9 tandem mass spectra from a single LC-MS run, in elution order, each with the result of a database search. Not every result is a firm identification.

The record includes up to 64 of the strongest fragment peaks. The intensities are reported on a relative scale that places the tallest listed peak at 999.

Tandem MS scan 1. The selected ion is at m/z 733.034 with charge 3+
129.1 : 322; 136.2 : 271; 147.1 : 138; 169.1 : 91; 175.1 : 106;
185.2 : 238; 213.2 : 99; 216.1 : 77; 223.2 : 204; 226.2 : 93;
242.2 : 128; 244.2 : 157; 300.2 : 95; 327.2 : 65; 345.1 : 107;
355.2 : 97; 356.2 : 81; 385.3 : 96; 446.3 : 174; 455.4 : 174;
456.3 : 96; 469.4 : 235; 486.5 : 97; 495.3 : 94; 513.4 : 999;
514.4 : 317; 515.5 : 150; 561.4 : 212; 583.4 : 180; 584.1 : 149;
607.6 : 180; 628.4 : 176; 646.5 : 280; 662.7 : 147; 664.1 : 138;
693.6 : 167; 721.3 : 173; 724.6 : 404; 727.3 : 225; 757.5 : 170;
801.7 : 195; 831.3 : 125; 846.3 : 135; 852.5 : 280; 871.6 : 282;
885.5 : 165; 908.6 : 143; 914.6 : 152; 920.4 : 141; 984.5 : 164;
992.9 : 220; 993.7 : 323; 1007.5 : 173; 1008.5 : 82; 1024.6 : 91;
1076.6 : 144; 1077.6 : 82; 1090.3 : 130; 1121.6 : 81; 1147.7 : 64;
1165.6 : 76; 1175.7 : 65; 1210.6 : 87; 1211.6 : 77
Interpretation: unassigned

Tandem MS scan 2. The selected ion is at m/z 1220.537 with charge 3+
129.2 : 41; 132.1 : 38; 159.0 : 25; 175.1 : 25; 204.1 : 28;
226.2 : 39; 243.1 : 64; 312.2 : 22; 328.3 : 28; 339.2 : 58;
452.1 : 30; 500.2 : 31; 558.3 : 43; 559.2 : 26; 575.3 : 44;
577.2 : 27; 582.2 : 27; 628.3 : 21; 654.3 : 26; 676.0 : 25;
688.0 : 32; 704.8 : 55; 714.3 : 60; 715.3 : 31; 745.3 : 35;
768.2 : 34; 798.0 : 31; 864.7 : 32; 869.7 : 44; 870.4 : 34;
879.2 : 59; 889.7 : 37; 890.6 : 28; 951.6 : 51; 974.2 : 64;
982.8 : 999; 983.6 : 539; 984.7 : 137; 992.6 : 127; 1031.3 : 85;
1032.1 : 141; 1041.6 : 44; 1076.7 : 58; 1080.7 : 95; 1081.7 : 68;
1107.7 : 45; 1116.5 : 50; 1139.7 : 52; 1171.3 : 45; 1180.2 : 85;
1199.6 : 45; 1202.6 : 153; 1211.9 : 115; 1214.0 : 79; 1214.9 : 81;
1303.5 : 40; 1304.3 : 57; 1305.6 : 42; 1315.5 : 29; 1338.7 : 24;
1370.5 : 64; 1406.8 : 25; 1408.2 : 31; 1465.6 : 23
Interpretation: no reliable match

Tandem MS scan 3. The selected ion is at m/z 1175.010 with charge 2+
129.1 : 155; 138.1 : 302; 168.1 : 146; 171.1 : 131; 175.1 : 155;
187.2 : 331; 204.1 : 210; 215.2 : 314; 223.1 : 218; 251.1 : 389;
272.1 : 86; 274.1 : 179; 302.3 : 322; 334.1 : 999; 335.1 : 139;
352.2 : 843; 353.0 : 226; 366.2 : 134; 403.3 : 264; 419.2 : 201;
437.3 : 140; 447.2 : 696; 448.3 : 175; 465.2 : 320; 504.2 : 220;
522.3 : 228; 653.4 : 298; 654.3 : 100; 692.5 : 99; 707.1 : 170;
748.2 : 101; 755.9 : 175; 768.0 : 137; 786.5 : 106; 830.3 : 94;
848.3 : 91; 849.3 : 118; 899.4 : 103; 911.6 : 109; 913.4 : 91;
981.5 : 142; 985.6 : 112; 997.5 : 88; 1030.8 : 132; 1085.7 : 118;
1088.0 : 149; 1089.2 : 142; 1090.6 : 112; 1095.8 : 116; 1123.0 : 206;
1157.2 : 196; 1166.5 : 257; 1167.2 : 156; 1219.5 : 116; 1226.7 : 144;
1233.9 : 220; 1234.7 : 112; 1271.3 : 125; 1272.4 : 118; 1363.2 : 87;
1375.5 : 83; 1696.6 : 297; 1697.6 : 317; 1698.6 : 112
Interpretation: no peptide assigned

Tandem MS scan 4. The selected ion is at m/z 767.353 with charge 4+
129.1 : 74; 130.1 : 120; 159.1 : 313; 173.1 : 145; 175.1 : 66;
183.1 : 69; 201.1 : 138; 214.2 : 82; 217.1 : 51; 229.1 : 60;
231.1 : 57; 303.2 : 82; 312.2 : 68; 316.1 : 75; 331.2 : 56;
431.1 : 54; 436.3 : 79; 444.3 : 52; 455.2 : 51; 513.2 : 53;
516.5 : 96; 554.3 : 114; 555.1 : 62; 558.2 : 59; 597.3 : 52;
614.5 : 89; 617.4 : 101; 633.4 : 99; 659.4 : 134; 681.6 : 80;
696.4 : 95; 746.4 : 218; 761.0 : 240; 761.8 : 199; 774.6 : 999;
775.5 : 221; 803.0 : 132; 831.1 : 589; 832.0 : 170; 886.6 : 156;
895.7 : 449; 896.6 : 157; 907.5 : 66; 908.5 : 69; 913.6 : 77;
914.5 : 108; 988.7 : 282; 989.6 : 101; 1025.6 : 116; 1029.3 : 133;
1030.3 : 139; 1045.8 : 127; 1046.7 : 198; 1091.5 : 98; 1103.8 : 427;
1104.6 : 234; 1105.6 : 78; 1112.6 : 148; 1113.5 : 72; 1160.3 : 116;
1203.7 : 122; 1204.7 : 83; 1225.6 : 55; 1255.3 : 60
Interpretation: unidentified

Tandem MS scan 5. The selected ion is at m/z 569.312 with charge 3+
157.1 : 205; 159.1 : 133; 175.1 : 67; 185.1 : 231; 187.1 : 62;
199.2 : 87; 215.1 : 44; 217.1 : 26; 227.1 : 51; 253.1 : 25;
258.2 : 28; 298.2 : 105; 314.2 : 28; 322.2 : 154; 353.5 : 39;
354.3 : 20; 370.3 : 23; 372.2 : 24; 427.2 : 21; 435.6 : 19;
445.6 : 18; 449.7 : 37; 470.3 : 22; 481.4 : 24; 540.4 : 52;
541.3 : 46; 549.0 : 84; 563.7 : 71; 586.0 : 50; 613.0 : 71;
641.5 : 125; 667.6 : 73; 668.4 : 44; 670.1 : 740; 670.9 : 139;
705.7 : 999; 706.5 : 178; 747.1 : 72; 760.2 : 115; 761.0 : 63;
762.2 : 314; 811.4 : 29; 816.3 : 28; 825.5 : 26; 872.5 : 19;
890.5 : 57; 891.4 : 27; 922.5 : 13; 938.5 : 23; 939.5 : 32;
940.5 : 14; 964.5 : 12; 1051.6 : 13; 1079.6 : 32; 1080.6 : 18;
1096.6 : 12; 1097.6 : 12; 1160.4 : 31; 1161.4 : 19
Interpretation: not identified

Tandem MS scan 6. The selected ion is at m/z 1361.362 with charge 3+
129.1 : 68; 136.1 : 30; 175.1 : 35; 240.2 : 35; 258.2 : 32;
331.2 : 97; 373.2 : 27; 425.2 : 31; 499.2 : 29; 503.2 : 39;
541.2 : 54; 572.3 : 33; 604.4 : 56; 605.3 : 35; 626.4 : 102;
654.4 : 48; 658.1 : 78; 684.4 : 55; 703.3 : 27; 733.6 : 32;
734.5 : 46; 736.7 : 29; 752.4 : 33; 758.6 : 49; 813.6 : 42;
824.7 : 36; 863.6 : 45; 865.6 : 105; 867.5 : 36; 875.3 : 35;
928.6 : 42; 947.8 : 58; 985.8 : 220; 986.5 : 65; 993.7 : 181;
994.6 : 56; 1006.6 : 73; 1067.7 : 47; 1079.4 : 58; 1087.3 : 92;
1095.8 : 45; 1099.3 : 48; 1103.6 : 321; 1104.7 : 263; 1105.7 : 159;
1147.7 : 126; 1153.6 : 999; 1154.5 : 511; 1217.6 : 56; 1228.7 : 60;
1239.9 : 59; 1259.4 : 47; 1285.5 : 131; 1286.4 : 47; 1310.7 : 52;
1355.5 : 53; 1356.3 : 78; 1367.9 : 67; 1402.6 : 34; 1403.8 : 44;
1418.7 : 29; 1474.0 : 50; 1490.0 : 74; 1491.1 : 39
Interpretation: unknown

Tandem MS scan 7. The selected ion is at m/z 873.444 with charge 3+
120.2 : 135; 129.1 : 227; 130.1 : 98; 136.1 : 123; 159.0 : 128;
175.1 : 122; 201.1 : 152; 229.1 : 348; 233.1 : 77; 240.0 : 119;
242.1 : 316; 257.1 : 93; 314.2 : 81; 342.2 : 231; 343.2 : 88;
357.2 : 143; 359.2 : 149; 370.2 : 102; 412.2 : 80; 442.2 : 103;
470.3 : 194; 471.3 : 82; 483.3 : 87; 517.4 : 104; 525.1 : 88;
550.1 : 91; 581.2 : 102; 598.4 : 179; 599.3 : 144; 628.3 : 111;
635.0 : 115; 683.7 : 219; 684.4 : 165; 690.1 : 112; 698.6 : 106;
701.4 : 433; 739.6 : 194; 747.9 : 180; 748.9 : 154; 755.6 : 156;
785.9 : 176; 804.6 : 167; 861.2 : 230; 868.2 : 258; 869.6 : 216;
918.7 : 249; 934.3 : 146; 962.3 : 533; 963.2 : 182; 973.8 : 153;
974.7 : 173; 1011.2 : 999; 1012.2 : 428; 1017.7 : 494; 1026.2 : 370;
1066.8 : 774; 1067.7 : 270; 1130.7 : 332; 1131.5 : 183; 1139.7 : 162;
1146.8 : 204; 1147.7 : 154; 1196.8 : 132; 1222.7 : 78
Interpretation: TPSPSQPSGDQGVANEPTALDIPALR
Confidence: 0.85
Explained intensity: 34%
Residues the ladder does not order: T1-S5, S8-G12, V13-E16, P17-L20, D21-I22, A24-L25
Ion assignments: 175.1 y1; 229.1 y4²⁺; 359.2 y3; 470.3 b5; 471.3 b5 13C; 598.4 b6; 684.4 y6; 962.3 y19²⁺; 1011.2 y20²⁺; 1066.8 y10; 1067.7 y10 13C; 1130.7 b23²⁺; 1139.7 b12; 1222.7 b25²⁺

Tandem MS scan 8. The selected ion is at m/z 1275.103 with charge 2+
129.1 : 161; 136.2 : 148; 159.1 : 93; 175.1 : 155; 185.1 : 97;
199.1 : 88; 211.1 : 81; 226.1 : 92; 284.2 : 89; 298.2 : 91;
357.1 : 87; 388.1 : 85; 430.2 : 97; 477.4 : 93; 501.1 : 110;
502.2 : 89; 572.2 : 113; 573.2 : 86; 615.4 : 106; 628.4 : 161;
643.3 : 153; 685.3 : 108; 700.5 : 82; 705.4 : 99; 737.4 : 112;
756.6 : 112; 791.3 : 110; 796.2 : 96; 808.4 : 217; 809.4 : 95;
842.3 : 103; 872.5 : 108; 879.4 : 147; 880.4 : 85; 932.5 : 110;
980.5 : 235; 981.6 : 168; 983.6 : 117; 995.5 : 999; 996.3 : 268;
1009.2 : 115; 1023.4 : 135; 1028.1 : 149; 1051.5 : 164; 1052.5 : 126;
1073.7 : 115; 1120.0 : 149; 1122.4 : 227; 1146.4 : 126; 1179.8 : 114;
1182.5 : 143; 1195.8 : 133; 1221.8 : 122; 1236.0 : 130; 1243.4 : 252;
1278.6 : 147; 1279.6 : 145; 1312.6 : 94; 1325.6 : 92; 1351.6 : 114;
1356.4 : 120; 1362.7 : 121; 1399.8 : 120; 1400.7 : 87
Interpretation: unassigned

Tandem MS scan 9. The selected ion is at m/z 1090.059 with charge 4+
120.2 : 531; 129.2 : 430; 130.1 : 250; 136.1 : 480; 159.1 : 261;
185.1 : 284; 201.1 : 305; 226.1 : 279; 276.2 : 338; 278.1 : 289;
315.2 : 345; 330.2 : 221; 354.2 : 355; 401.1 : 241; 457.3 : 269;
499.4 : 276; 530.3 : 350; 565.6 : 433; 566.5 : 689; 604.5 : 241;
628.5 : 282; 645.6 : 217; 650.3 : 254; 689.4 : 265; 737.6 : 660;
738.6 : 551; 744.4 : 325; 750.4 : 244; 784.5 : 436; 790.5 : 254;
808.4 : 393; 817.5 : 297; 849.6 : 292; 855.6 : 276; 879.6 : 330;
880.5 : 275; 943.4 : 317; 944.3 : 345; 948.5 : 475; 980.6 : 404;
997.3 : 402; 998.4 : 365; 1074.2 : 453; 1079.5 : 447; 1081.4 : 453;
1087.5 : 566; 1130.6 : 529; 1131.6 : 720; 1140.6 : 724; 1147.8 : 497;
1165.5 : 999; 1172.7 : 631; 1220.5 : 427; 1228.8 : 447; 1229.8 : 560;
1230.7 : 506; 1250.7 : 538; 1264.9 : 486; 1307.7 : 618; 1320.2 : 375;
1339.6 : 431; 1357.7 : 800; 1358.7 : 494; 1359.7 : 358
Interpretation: no confident match

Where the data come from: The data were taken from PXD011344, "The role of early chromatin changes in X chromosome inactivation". Sampled organism(s): Mus musculus. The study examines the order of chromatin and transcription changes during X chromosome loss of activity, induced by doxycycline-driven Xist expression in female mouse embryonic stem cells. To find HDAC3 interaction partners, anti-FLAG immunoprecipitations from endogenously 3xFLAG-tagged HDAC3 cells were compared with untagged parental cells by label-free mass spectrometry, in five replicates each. Sample conditions: strain: TX1072 female embryonic stem cell line or derived clone; material: embryonic stem cell nuclear extract; extract: anti-FLAG immunoprecipitation, on-bead digest. Cleavage enzyme: trypsin. Spectra from Orbitrap Fusion, fragmentation method HCD. Fragment m/z values are accurate only to about 0.5.